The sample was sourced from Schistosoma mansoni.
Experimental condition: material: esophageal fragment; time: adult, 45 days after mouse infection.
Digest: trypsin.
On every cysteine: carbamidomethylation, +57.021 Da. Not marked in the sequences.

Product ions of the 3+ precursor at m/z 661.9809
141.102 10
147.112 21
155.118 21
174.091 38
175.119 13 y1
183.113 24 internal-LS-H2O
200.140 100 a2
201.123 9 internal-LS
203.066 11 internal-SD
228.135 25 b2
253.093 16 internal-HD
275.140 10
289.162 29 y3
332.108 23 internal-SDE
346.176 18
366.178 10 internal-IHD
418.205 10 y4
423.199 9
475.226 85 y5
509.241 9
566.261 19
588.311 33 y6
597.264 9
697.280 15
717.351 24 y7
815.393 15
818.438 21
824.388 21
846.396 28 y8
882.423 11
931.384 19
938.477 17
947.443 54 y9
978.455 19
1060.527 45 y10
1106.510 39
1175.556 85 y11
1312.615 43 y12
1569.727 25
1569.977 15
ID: NLSDEIHDLTEQ[Deamidated]LGEGGR
Match confidence: near certain, 99%
PTMs: deamidation on Q12
Chemical formula: C81H130N24O34
Calculated mass: 1982.9181 Da
Bonds covered: 12 of 17
Order not fixed by the main ion series: N1-L2, S3-I6